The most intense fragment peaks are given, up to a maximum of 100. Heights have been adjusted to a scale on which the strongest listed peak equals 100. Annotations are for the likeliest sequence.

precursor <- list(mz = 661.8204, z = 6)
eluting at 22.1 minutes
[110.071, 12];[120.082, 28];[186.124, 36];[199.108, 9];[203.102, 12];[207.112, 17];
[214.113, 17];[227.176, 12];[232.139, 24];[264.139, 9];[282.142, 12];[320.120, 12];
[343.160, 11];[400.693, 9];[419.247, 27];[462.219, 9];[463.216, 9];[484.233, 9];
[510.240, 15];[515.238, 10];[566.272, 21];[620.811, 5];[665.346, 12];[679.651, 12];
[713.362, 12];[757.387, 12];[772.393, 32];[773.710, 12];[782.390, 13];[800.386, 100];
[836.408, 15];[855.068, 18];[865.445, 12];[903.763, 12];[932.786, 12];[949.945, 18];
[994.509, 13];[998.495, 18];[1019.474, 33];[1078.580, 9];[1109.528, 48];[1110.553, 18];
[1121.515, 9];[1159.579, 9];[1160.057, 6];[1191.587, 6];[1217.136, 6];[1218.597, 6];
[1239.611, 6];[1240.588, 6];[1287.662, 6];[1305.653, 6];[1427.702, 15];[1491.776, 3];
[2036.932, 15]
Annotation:
- 110.071: Imm-H
- 120.082: Imm-F
- 199.108: int PT
- 203.102: int TT
- 232.139: y2
- 343.160: int PSAS
- 400.693: b8 2+
- 484.233: y4
- 510.240: y8 2+
- 713.362: b7
- 772.393: a8
- 773.710: y21 3+
- 782.390: b8-H2O
- 800.386: b8
- 903.763: b28 3+
- 932.786: y26 3+
- 949.945: y17 2+
- 998.495: b10
- 1019.474: y8
- 1110.553: y20 2+
- 1160.057: y21 2+
- 1239.611: b13-H2O
- 1240.588: b13-NH3
- 1427.702: y12
What it could be:
1) DSRVPSASPTTASFGDAVAIHTGPSEGLHTPYFQHDGR, probability 90%
Chemical formula: C172H257N51O58
Precursor mass error: +1.5 ppm
Explained intensity: 52%
Backbone bonds with an ion: 12 of 37
Measured neutral mass: 3964.879 Da
Order taken from the database: D1-A7, P9-T10, T11-A12, S13-A17, A19-H21, T22-E26, G27-L28, H29-T30, P31-Q34, H35-D36, G37-R38

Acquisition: Recorded for this sample: organism: Schwanniomyces etchellsii; strain: CECT 11406; material: yeast cells. Enzymatic digestion was performed using trypsin. The instrument in this experiment was TripleTOF 6600+.